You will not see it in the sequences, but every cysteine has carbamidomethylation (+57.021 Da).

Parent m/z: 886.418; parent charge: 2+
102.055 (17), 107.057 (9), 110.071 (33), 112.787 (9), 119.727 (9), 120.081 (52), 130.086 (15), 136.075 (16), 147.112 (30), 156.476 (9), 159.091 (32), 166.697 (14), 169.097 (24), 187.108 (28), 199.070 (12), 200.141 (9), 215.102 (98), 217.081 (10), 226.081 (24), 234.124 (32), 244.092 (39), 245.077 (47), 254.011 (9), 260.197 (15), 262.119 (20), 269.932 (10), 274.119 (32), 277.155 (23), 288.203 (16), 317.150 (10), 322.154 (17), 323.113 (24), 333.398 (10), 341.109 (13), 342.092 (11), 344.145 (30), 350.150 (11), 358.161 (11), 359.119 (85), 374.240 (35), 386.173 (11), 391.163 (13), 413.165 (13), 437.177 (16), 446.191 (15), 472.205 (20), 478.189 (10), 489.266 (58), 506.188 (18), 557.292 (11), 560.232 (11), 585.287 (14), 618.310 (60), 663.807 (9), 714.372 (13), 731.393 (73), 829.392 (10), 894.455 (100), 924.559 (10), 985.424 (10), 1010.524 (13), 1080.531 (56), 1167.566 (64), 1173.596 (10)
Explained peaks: y_7 at 894.46, b_2 at 215.10, int. DEN at 359.12, y_6 at 731.39, y_9 at 1167.57, y_5 at 618.31, y_4 at 489.27, y_8 at 1080.53, immonium F at 120.08, int. DE at 245.08, int. EN at 244.09, y_3 at 374.24, int. NF-CO at 234.12, immonium W at 159.09, int. SW at 274.12, b_3 at 344.15, y_1 at 147.11, a_2 at 187.11, int. EN-H2O at 226.08, int. YL at 277.16, int. LEDN at 472.21, int. NF at 262.12, int. DENF at 506.19, immonium E at 102.06, int. WY-CO at 322.15, immonium Y at 136.08, y_2 at 260.20, y_1-NH3 at 130.09, int. ENF at 391.16, int. DEN-H2O at 341.11, y_6-NH3 at 714.37, int. LED at 358.16, int. WY at 350.15, int. DE-CO at 217.08
Hits:
- VDENFSWYLEDNIK 99%
Modifications: none | Molecular formula: C81H114N18O27 | Monoisotopic mass: 1770.8101 Da | Cleavages seen: 11 of 13 | Taxon: Homo sapiens | Measured neutral mass: 1770.821 Da | Order not shown by the fragments: V1-D2, N4-F5

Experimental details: Biological source: Homo sapiens. MS2 fragmentation method: HCD.